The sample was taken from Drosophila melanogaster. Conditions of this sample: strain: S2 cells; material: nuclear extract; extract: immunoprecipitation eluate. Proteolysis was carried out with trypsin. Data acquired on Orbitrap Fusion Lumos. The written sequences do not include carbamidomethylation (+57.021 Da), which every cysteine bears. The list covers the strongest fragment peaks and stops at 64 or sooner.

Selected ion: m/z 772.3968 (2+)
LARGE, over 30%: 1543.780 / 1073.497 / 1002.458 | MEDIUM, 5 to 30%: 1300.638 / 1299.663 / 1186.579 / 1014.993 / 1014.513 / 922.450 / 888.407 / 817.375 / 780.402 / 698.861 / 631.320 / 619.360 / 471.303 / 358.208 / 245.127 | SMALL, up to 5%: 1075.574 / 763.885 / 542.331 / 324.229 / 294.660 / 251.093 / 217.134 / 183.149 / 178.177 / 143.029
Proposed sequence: FPILANAGEGSTNPR (firm)
Precursor mass error: -0.0 ppm; Cleavages seen: 8 of 14; Residues whose order the peaks leave open: G8-E9, G10-R15
Peaks accounted for: 631.32 = y6, 817.38 = y8, 888.41 = y9, 1002.46 = y10, 1073.50 = y11, 1186.58 = y12, 1299.66 = y13, 698.86 = y14++, 245.13 = b2, 358.21 = b3, 471.30 = b4, 542.33 = b5, 217.13 = a2, 763.89 = prec-NH3++, 1543.78 = prec, 324.23 = int. PIL